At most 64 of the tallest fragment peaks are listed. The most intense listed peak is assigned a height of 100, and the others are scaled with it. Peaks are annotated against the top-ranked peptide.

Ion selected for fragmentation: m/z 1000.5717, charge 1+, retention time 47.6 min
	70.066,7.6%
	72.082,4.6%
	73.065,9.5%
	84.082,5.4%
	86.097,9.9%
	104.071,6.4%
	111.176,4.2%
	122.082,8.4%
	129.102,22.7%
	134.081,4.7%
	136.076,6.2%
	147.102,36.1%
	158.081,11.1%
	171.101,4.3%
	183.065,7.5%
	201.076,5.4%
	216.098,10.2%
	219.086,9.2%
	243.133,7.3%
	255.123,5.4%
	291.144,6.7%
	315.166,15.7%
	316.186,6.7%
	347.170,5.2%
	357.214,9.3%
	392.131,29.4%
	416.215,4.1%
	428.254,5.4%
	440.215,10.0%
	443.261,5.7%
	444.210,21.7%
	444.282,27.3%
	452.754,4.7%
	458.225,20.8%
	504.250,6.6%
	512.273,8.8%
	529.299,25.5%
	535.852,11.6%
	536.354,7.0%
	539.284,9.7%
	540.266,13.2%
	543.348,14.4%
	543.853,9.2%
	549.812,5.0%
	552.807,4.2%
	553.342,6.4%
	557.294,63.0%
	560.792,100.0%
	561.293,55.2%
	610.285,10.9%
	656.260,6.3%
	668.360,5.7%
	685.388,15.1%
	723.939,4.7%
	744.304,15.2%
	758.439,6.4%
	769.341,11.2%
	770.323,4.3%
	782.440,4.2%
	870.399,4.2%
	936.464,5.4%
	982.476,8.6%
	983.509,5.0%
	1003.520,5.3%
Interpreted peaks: 316.19 y3+ +PSI, 444.28 y4+ +K, 543.35 y5+ +V, 758.44 y7+ +TN, 243.13 b2+ +IE, 458.23 b4+ +TN, 557.29 b5+ +V, 685.39 b6+ +K, 782.44 b7+ +P, 440.22 b4-H2O+, 539.28 b5-H2O+, 540.27 b5-NH3+, 668.36 b6-NH3+, 529.30 a5+, 315.17 int. TNV, 443.26 int. TNVK, 444.21 int. ETNV, 70.07 immonium P, 72.08 immonium V, 84.08 immonium K-NH3, 86.10 immonium L/I
Matches:
  IETNVKPSI	very high
Modifications: none
Matched intensity: 37%
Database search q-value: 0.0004
From protein: Elongator complex protein 1 (ELP1, O95163)
Species: Homo sapiens

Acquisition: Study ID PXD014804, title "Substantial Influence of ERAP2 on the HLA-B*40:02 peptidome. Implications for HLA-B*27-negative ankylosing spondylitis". Derived from Homo sapiens. These peptides were analyzed without prior protease digestion. Mass spectrometer: Q Exactive. Fragmentation method: HCD.